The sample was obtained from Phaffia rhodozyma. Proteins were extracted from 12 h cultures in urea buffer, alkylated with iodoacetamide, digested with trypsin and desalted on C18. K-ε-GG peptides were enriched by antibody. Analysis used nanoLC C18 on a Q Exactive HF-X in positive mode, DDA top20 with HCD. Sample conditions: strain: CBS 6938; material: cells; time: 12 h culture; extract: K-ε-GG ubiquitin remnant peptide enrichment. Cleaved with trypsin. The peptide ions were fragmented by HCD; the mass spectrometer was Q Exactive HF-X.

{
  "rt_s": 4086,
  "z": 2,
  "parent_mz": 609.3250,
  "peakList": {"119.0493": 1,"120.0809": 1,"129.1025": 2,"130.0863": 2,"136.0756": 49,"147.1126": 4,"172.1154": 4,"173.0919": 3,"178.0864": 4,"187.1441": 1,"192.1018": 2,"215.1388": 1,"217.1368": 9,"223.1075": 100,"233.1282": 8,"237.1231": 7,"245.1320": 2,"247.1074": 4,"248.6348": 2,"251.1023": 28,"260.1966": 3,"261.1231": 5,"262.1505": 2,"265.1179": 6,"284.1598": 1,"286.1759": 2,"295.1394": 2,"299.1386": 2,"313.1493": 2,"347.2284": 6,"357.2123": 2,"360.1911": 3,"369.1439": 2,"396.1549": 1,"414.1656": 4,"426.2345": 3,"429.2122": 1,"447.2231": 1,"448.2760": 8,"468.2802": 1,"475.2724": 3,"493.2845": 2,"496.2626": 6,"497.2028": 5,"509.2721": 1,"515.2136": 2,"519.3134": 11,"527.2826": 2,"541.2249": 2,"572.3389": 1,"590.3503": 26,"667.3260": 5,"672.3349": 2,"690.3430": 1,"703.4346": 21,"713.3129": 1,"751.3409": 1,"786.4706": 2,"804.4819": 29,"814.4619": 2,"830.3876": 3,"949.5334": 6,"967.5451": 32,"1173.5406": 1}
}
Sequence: SYYTLAATSIK [99%]
Mods: none; Chemical formula: C56H88N12O18; Explained intensity: 81%; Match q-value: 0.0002; Source protein: Mrna export factor elf1 (A0A0F7SXJ0); Species: Phaffia rhodozyma; Observed mass: 1216.635 Da
Matched peaks: a2+ = 223.1075, immonium Y = 136.0756, y9+ = 967.5451, y8+ = 804.4819, b2+ = 251.1023, y6+ = 590.3503, y7+ = 703.4346, y5+ = 519.3134, y4+ = 448.2760, internal-YT-CO = 237.1231, y9-H2O+ = 949.5334, internal-YT = 265.1179, y3+ = 347.2284, b4-H2O+ = 497.2028, internal-YT-H2O = 247.1074, y1+ = 147.1126, b3+ = 414.1656, y9-H2O++ = 475.2724, internal-AT = 173.0919, y2+ = 260.1966, b4+ = 515.2136, y1-NH3+ = 130.0863, y1-H2O+ = 129.1025, internal-TLA = 286.1759, internal-TLAA = 357.2123, y8-H2O+ = 786.4706, internal-TL = 215.1388, b3-H2O+ = 396.1549, internal-TL-CO = 187.1441, y6-H2O+ = 572.3389